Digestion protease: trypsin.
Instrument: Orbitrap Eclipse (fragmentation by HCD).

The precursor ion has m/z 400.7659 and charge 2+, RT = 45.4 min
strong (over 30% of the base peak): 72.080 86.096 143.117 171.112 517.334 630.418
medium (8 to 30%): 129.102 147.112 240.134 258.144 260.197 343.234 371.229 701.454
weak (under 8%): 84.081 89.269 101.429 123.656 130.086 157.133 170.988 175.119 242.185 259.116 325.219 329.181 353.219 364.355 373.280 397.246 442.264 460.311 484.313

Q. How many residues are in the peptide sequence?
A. The peptide is 8 residues long.

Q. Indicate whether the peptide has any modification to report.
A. No reportable modification.

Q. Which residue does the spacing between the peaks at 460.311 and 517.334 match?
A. The residue mass of glycine (G) is 57.021, which matches the gap of 57.023.

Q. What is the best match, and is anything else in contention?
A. VAIGSLLK
Match confidence: 0.99

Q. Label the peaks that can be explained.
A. 72.080 -> immonium V; 143.117 -> a2+; 86.096 -> immonium L/I; 630.418 -> y6+; 171.112 -> b2+; 517.334 -> y5+; 701.454 -> y7+; 240.134 -> int IGS-H2O; 260.197 -> y2+; 258.144 -> int IGS; 371.229 -> int IGSL; 147.112 -> y1+; 129.102 -> y1-H2O+; 373.280 -> y3+; 329.181 -> int AIGS; 460.311 -> y4+; 84.081 -> immonium K-NH3; 130.086 -> y1-NH3+; 242.185 -> y2-H2O+